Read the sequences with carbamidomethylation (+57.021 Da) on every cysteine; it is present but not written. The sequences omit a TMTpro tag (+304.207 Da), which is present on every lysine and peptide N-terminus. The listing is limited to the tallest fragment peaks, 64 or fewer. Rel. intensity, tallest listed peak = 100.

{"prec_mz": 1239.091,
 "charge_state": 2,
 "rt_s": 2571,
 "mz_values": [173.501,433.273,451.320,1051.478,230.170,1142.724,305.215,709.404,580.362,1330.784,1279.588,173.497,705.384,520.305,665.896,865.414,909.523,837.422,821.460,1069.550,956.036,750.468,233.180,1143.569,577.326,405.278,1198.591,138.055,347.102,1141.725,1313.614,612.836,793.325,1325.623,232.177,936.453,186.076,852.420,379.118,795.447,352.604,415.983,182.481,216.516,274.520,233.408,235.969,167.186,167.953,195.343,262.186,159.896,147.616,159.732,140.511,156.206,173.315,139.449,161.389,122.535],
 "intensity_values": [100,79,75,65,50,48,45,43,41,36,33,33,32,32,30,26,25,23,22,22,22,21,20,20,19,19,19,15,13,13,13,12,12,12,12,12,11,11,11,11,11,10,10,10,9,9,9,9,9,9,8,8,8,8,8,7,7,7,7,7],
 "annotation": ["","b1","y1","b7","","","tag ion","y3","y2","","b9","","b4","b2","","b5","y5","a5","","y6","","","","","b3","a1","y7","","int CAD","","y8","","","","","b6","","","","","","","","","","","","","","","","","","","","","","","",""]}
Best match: QSGQCADIDECSLEEK (99%)
Modified residues: only the fixed ones; Formula: C88[13C]14H167N23[15N]4O39S2; Intensity explained: 48%; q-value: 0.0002; Source protein: Protein disulfide isomerase Creld2 (Creld2, Q4G063); Residues: 281-296; Observed mass: 2476.167 Da; Order not fixed by the main ion series: S12-L13

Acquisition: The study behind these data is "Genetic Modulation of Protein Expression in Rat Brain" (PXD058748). Sample organism: Rattus norvegicus. Experimental condition: material: whole brain. Peptides were produced with trypsin as the protease. Data were collected with HCD fragmentation on Orbitrap Fusion.